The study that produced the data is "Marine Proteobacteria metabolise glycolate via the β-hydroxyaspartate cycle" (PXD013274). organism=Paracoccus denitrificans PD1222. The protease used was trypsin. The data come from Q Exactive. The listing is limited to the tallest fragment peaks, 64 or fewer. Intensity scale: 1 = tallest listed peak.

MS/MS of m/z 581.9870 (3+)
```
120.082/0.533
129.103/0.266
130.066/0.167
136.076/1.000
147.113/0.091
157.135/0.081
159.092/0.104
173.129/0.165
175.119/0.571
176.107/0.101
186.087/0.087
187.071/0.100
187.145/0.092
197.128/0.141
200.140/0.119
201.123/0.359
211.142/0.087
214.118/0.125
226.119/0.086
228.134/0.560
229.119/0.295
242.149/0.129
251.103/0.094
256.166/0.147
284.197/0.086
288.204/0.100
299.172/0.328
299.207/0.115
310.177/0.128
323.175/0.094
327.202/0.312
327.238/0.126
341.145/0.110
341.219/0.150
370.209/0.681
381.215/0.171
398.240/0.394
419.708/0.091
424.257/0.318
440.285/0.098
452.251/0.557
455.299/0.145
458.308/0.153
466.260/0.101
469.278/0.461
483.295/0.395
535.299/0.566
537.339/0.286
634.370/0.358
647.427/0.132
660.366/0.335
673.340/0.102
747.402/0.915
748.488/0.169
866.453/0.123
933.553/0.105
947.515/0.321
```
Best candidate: HAVNLVYSISSDVAIR - 99%
Modifications: none | Molecular formula: C77H126N22O24 | Monoisotopic mass: 1742.9315 Da | Error: +4.4 ppm | Intensity explained: 37% | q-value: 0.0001 | Source protein: ATP-dependent carboxylate-amine ligase domain protein, ATP-grasp (Pden_3552, A1B7X8) | Taxon: Paracoccus denitrificans | Measured neutral mass: 1742.939 Da | Residues whose order the peaks leave open: H1-L5, S8-I9, S11-D12, V13-A14
Peak labels: 136.076 immonium Y, 175.119 y1, 284.197 VAI internal, 288.204 y2, 327.202 VNL internal, 398.240 AVNL internal, 458.308 y4, 535.299 b5, 634.370 b6, 660.366 y6, 747.402 y7, 866.453 b8-H2O, 947.515 y9